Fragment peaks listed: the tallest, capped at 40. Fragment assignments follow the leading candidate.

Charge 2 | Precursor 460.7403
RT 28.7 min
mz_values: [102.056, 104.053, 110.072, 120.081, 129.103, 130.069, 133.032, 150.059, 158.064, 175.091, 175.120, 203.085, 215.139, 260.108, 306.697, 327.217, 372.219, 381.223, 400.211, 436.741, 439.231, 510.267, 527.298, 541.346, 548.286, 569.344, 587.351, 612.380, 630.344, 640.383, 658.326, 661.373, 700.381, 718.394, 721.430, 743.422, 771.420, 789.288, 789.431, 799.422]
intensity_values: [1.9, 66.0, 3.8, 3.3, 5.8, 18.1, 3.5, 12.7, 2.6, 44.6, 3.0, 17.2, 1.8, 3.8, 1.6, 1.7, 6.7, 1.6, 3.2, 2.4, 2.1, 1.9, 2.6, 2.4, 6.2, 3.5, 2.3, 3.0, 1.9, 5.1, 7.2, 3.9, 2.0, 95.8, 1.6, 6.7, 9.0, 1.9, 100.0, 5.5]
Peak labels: 150.059 [y1], 548.286 [y4], 661.373 [y5], 718.394 [y6], 789.431 [y7], 203.085 [b2], 260.108 [b3], 771.420 [b7], 700.381 [y6-H2O], 175.091 [a2], 743.422 [a7], 327.217 [int. GLR], 102.056 [immonium E], 104.053 [immonium M]
Putative peptide: MAGLRELM (99%)
Formula: C38H69N11O11S2 | Calculated monoisotopic mass: 919.4619 Da | Mass error: +4.5 ppm | From protein: Uncharacterized protein (SAMN02745219_00416, A0A1M6BJK9) | Precursor neutral mass: 919.466 Da | Residues whose order the peaks leave open: R5-L7

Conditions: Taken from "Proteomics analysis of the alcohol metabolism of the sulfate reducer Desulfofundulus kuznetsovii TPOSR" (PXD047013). Sample source (organism): Desulfofundulus sp. TPOSR. Experimental condition: strain: TPOSR (DSM 110707); genome: GCF_011393055.1; material: cells; treatment: lactate (20 mM) as electron donor; time: mid-exponential phase. The peptides come from proteins digested with trypsin. Fragmentation: HCD; instrument: Orbitrap Exploris 480.